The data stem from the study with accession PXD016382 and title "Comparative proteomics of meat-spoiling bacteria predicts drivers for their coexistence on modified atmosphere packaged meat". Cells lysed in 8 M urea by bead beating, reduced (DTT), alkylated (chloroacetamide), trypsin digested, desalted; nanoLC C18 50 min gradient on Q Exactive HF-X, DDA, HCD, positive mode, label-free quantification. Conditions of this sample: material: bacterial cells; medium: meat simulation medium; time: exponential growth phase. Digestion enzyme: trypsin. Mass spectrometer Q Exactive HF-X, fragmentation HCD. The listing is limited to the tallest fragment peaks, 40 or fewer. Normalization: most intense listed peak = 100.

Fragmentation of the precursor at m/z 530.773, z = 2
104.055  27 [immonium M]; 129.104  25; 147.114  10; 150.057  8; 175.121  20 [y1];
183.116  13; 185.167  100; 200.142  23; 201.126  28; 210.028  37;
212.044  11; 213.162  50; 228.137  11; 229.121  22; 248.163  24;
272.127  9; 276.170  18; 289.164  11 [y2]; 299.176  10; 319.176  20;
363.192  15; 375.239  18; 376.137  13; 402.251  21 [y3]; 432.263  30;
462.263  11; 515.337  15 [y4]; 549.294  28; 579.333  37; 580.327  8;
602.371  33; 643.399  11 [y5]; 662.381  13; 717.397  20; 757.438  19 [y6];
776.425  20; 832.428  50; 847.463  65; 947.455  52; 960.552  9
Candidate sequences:
1. DGMNQILNR - good, 90%
Elemental formula: C42H73N15O15S; Calculated mass: 1059.5131 Da; Matched intensity: 13%
Likely interfering peptide: VLANLSVDTK, 2+, precursor 530.31. Ions: 147.114 = y1, 213.162 = b2, 248.163 = y2, 363.192 = y3, 462.263 = y4, 549.294 = y5, 662.381 = y6, 776.425 = y7, 847.463 = y8, 960.552 = y9